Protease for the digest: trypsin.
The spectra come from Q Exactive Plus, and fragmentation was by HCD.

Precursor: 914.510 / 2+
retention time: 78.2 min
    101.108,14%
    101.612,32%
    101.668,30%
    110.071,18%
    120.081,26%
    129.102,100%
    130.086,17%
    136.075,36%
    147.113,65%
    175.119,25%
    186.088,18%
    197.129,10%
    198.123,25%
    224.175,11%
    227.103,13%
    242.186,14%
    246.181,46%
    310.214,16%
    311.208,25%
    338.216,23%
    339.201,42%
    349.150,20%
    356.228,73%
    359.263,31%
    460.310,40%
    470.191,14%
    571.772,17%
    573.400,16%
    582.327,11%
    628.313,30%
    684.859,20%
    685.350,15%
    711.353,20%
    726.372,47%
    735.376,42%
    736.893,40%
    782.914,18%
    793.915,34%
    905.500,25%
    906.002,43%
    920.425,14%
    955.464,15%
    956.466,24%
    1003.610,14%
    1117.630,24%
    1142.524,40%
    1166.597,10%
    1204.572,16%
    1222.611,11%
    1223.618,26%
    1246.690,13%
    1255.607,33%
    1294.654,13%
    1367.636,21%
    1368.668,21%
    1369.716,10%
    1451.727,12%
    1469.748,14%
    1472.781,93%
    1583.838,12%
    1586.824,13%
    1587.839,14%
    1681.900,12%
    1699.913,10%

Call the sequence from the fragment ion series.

The precursor at m/z 914.510, charge 2+, has a neutral mass of 1827.005 Da.

We read the y series from the C-terminus, starting from water plus a proton (19.018):
y1 147.113: +128.095 = K
y2 246.181: +99.068 = V
y3 359.263: +113.082 = L/I
y4 460.310: +101.047 = T
y5 573.400: +113.090 = L/I
y ion 1003.610: +430.210 = residues left unassigned
y ion 1246.690: +243.080 = a gap that may be D + Q, or E + N (this step gives no order)
y ion 1472.781: +226.091 = a gap that may be E + P (this step gives no order)
y ion 1586.824: +114.043 = N
y ion 1699.913: +113.089 = L/I
Last y ion to whole peptide (MH+): 128.10 = K

The b series goes from the N-terminus, and its starting value is a proton (1.007):
b2 242.186: +241.179 = a gap that may be K + L/I (this step gives no order)
b3 356.228: +114.042 = N
b5 582.327: +226.099 = a gap that may be E + P (this step gives no order)
b6 711.353: +129.026 = E
b ion 1142.524: +431.171 = residues left unassigned
b ion 1255.607: +113.083 = L/I
b ion 1469.748: +214.141 = a gap that may be L/I + T (this step gives no order)
b ion 1681.900: +212.152 = a gap that may be L/I + V (this step gives no order)
Subtracting water and the last b ion from MH+: 128.10 = K

Given the precursor mass, the b ion at 711.353 and the y ion at 1003.610 break bonds that are 114.06 apart: N
Given the precursor mass, the b ion at 1142.524 and the y ion at 1003.610 break bonds that are 317.11 apart: a gap that may be M + W (this step gives no order)

The steps fix KLN<226.099>EN<317.11>LLTLVK, where a mass stands for residues that they leave open. Any L could be I.

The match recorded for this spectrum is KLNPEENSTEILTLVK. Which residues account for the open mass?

PE weighs 226.095, for the gap of 226.099.
STE weighs 317.122, for the gap of 317.11.
Its calculated mass is 1826.999 Da, and the precursor gives 1827.005.

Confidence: confident
Interpreted peaks: 147.11 is y1 | 246.18 is y2 | 359.26 is y3 | 460.31 is y4 | 573.40 is y5 | 1003.61 is y9 | 1117.63 is y10 | 1246.69 is y11 | 1472.78 is y13 | 736.89 is y13^2 | 1586.82 is y14 | 793.92 is y14^2 | 1699.91 is y15 | 242.19 is b2 | 356.23 is b3 | 582.33 is b5 | 711.35 is b6 | 1142.52 is b10 | 571.77 is b10^2 | 1255.61 is b11 | 628.31 is b11^2 | 684.86 is b12^2 | 1469.75 is b13 | 735.38 is b13^2 | 1681.90 is b15 | 129.10 is y1-H2O | 130.09 is y1-NH3 | 224.18 is b2-H2O | 338.22 is b3-H2O | 339.20 is b3-NH3 | 1451.73 is b13-H2O | 726.37 is b13-H2O^2 | 782.91 is b14-H2O^2 | 101.11 is a1 | 905.50 is precursor-H2O^2 | 906.00 is precursor-NH3^2 | 227.10 is int(PE) | 470.19 is int(NPEE) | 1587.84 is y14 13C